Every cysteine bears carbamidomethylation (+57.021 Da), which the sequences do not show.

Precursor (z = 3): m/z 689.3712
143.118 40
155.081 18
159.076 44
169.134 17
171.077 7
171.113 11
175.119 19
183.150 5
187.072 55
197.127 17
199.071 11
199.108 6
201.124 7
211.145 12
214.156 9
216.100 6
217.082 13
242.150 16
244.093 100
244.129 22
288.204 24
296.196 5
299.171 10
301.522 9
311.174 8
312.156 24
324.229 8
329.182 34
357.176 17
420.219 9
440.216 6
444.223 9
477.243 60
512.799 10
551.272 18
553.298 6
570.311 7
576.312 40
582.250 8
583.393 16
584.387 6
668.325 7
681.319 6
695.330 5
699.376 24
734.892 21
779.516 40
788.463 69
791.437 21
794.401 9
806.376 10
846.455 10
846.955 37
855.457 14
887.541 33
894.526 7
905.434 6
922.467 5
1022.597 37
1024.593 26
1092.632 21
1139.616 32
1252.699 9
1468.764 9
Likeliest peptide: DAGIQLSEIDHVVLVGGSTR
Probability correct: 99%
PTMs: none
Formula: C88H148N26O31
Theoretical neutral mass: 2065.0804 Da
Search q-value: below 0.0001
From protein: Chaperone protein DnaK (dnaK, A0ABY6IB50)
Residues: 296-315
Protein's organism: Streptomyces peucetius
Measured neutral mass: 2065.092 Da
Order taken from the database: D1-A2, S7-E8, V13-L14, G17-T19
Fragment matches: GI-CO internal at 143.12, a2 at 159.08, GI internal at 171.11, y1 at 175.12, b2 at 187.07, SE-H2O internal at 199.07, LS internal at 201.12, IQ-CO internal at 214.16, a3 at 216.10, SE internal at 217.08, IQ internal at 242.15, b3 at 244.09, GIQ internal at 299.17, a4 at 329.18, b4 at 357.18, y4 at 420.22, y5 at 477.24, y10(2+) at 512.80, y11(2+) at 570.31, y6 at 576.31, b7-NH3 at 668.33, y14(2+) at 734.89, y8 at 788.46, y15(2+) at 791.44, y16-H2O(2+) at 846.46, y16-NH3(2+) at 846.96, y16(2+) at 855.46, y9 at 887.54, y10 at 1024.59, y11 at 1139.62, y12 at 1252.70, y14 at 1468.76

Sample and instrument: Origin (species): Streptomyces peucetius subsp. caesius. Cleavage enzyme: trypsin. How were the spectra acquired? On Q Exactive HF, using HCD.